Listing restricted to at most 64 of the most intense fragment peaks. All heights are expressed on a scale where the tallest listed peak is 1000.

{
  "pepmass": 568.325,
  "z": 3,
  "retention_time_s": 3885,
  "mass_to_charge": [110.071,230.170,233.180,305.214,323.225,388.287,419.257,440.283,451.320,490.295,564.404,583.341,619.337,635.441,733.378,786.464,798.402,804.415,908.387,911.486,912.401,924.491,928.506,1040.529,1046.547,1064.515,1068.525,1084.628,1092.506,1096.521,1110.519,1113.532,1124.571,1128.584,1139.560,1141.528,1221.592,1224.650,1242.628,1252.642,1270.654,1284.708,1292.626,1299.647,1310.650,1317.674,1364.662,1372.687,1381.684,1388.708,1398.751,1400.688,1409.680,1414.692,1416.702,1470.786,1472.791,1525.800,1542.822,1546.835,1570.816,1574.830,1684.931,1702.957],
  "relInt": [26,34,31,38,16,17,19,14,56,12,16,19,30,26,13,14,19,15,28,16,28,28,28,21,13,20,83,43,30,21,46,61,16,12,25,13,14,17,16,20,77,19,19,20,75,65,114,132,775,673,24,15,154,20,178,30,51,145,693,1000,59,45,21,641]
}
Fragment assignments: y1 +K(+304.21) at 451.320; y2 +L at 564.404; y3 +A at 635.441; y4 +E(+21.98) at 786.464; y7 +NAI at 1084.628; y9 +AE at 1284.708; b1 +(+304.21)-N at 419.257; b2 +A at 490.295; b3 +E at 619.337; b4 +N at 733.378; b5 +A at 804.415; b7 +IE(+21.98) at 1068.525; b8 +A at 1139.560; b9 +L at 1252.642; a7 at 1040.529; a9 at 1224.650; precursor at 1702.957; whole tag at 305.214
ID: (+304.21)-NAENAIEALK(+304.21) with a sodium ion in place of a proton (+21.982 Da) (unlocalised), probability 0.40; else anything else, probability 0.60
Observed mass: 1701.953 Da

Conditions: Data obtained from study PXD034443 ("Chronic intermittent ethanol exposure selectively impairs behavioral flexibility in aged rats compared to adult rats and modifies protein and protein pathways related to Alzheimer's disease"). This sample is of Rattus norvegicus origin. Conditions of this sample: material: hippocampus; time: aged (70 weeks old at start); tmt mix: ethanol gavage and water gavage rats; fraction: 23. Digestion enzyme: trypsin. MS used: Q Exactive HF.